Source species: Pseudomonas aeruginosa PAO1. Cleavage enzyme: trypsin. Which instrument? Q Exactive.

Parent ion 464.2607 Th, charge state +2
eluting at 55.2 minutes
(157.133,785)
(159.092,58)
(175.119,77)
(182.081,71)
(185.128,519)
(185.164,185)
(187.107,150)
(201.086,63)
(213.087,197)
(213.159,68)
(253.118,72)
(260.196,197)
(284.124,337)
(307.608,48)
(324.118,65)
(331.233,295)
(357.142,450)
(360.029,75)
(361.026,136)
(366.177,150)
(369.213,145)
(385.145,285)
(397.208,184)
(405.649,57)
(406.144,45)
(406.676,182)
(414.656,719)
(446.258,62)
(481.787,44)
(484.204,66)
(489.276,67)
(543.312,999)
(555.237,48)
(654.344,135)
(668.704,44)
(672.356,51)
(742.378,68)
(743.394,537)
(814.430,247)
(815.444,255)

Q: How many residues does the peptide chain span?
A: 9 residues long.

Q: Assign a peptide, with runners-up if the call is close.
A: LAAEPDALK
Posterior probability: 99%

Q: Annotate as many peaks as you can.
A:
157.13 → a2
185.13 → b2
201.09 → internal-AE
213.09 → internal-PD
260.20 → y2
284.12 → internal-PDA
331.23 → y3
397.21 → internal-PDAL
446.26 → y4
543.31 → y5
654.34 → y6-18
672.36 → y6
743.39 → y7
814.43 → y8

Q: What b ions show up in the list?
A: b2.